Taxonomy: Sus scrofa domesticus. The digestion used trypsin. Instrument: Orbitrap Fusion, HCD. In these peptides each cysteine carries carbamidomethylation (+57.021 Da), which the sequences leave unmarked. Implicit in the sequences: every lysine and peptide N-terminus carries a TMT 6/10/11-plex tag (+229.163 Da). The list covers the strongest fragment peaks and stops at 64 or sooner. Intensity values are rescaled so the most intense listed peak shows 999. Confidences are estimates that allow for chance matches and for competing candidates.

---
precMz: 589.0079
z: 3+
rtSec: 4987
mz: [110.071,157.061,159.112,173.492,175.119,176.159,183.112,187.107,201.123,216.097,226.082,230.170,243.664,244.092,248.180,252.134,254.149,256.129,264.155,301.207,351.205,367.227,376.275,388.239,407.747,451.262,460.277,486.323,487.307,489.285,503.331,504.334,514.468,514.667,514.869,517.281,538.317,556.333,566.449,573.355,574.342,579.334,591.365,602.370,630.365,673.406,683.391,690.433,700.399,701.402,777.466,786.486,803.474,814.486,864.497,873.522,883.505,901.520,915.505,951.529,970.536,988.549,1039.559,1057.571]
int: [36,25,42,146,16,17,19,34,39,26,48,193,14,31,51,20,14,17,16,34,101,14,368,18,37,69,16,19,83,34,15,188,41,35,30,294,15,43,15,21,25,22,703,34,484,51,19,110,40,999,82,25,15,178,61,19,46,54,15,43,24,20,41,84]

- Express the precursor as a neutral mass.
  Evaluating 3 × (m/z − 1.00728) gives 1764.002 Da.

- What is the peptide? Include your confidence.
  {"ASELALSSSVSQK": 0.99}

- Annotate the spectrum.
  159.11 (internal SV-CO), 183.11 (internal LS-H2O), 187.11 (internal SV), 201.12 (internal LS), 216.10 (internal SQ), 230.17 (cleaved tag), 301.21 (b1), 376.28 (y1), 388.24 (b2), 486.32 (y2-H2O), 487.31 (y2-NH3), 489.29 (a3), 504.33 (y2), 517.28 (b3), 573.36 (y3-H2O), 574.34 (y3-NH3), 591.37 (y3), 602.37 (a4), 630.37 (b4), 673.41 (y4-NH3), 683.39 (b5-H2O), 690.43 (y4), 701.40 (b5), 777.47 (y5), 786.49 (a6), 814.49 (b6), 864.50 (y6), 873.52 (a7), 883.51 (b7-H2O), 901.52 (b7), 951.53 (y7), 970.54 (b8-H2O), 988.55 (b8), 1057.57 (b9-H2O)

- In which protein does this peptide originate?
  Myomesin-1 (MYOM1, A0A480KXA1), residues 77 to 89; it is shared, with other genes numbering 2.

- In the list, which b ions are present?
  b1, b2, b3, b4, b5, b6, b7 and b8.

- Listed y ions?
  y1, y2, y3, y4, y5, y6 and y7.